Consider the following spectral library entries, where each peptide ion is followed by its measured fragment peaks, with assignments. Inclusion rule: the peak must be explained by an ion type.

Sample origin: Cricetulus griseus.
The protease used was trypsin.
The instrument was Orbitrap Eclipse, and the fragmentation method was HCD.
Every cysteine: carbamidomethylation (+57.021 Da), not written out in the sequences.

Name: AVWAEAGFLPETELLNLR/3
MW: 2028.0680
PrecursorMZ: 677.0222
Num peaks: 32
159.092 55 imm W
171.113 10 b2
175.119 13 y1
183.151 8 internal-LP-CO
199.107 22 internal-PE-CO
199.180 11 internal-LL-CO
211.146 14 internal-LP
227.102 37 internal-PE
227.176 6 internal-LL
288.204 8 y2
328.149 11 internal-PET
357.192 14 b3
387.166 9 internal-WAE
402.245 20 y3
428.231 10 b4
458.202 8 internal-WAEA
515.324 35 y4
533.800 24 y9-H2O²⁺
534.297 27 y9-NH3²⁺
542.802 74 y9²⁺
557.277 7 b5
628.299 9 b6
628.414 42 y5
685.332 23 b7
757.452 24 y6
832.403 25 b8
858.497 53 y7
970.523 10 y8-NH3
987.545 29 y8
1066.592 16 y9-H2O
1084.596 100 y9
1197.679 7 y10
Confidence: fairly confident, 90%